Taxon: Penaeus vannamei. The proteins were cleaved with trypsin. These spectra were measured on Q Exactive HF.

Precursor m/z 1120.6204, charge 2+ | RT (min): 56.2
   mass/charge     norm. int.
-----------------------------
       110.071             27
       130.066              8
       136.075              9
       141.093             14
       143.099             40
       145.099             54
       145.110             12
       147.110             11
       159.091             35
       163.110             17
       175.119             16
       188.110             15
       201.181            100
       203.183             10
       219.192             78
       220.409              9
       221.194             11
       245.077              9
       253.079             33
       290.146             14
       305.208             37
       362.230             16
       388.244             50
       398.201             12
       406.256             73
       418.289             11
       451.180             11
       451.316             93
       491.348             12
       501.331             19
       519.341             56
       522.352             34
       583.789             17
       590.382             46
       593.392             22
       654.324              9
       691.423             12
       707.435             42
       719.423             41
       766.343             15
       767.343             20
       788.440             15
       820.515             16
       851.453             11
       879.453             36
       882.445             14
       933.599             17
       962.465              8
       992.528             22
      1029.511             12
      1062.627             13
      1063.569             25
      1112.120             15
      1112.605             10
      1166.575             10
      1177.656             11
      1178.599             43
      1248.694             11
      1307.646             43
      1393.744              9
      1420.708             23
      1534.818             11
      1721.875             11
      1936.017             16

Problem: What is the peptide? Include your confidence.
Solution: {"(+304.21)-TIAEC(+57.02)LADELINAAK(+304.21)": "secure, 99%"}

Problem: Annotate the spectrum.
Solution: {"451.316": "y_1", "522.352": "y_2", "593.392": "y_3", "707.435": "y_4", "820.515": "y_5", "933.599": "y_6", "1062.627": "y_7", "1177.656": "y_8", "1248.694": "y_9", "1721.875": "y_13", "406.256": "b_1", "519.341": "b_2", "590.382": "b_3", "719.423": "b_4", "879.453": "b_5", "992.528": "b_6", "1063.569": "b_7", "1178.599": "b_8", "1307.646": "b_9", "1420.708": "b_10", "501.331": "b_2-H2O", "491.348": "a_2", "691.423": "a_4", "851.453": "a_5", "1112.120": "prec-NH3++", "245.077": "internal DE"}

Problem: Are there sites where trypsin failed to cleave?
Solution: No.

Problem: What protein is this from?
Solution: Small ribosomal subunit protein uS7 domain-containing protein (C7M84_023744, A0A423U2Y2), residues 174 to 188 (not unique: other genes encoding it, 1).